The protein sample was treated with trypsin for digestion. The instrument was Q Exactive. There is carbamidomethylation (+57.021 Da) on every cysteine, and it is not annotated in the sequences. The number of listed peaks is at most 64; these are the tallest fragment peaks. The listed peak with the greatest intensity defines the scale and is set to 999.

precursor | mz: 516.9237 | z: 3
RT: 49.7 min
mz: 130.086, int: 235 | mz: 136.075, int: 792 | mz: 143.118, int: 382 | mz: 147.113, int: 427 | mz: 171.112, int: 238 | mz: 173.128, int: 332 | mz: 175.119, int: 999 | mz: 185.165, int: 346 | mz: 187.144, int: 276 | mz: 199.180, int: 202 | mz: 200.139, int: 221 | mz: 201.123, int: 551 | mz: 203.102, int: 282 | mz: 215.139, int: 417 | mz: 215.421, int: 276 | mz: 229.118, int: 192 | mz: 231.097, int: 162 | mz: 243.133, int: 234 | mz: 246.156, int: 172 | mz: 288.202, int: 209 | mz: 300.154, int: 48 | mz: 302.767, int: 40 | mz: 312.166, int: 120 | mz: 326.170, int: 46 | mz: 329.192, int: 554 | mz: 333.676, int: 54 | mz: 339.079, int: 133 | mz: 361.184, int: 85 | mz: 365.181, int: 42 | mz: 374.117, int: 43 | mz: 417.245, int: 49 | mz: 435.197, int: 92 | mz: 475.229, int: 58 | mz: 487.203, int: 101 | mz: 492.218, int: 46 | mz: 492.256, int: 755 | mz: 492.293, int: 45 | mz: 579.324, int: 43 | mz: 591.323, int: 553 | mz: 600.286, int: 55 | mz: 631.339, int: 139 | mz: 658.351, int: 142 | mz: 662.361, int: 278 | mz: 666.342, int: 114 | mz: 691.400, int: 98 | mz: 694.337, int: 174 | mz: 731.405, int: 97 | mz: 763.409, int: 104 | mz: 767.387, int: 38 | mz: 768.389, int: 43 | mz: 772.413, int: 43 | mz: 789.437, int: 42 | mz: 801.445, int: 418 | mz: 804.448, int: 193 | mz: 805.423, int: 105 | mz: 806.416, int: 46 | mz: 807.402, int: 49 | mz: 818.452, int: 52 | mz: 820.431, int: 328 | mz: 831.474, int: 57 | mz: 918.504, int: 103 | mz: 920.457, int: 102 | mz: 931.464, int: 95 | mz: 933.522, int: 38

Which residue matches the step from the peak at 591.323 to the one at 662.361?
Subtraction gives 71.038, which matches the residue mass of alanine (A) (71.037).

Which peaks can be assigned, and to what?
y1 +R (175.119), y3 +PG (329.192), y4 +Y (492.256), y5 +V (591.323), y6 +A (662.361), y7 +T (763.409), b2 +IE (243.133), b4 +ED (487.203), b5 +L (600.286), y3-NH3 (312.166), y4-NH3 (475.229), y9-H2O (931.464), a2 (215.139), int(LGE) (300.154), int(EED) (374.117), imm(Y) (136.075)

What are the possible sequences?
1. IEEDLGETAVYPGR, probability 98%

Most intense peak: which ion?
m/z 175.119 is y1: the last residue (R), charge 1+.

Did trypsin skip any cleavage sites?
Count: 0.

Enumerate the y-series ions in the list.
y1, y3, y4, y5, y6 and y7.

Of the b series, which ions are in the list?
b2, b4 and b5.